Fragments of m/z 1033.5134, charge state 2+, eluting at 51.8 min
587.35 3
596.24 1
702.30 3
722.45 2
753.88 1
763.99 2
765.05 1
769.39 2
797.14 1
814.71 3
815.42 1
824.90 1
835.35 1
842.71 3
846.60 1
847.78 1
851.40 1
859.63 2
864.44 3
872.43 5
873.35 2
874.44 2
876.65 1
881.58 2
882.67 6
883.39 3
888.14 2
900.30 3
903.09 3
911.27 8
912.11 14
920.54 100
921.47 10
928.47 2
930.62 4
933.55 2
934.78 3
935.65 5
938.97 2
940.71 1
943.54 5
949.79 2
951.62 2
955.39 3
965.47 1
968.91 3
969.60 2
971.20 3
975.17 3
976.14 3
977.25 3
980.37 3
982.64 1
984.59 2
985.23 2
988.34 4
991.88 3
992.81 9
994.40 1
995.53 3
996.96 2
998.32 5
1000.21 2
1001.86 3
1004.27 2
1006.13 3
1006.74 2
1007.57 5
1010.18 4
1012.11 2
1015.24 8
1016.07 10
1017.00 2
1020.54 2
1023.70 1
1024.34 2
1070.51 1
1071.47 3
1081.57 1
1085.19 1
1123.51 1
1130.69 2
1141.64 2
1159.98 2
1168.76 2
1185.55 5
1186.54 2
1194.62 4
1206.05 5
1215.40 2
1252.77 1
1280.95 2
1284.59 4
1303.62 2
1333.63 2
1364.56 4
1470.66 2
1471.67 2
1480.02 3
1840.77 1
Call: ILPNGTGEVNQAGIDYYNK (confidence 99%)
Modifications: none; Molecular formula: C91H140N24O31; Calculated mass: 2065.0116 Da; Intensity explained: 38%; Bond coverage: 8 of 18; Precursor neutral mass: 2065.012 Da
Marked peaks: 587.35 is y4, 702.30 is y5, 864.44 is b9-NH3, 872.43 is y7, 873.35 is y7 isotope, 911.27 is y17-H2O²⁺, 920.54 is y17²⁺, 943.54 is y8, 995.53 is b10, 1071.47 is y9, 1185.55 is y10, 1186.54 is y10 isotope, 1194.62 is b12, 1284.59 is y11

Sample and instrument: Digestion was done with trypsin. Fragmented using CID. Fragment tolerance: 0.5 m/z.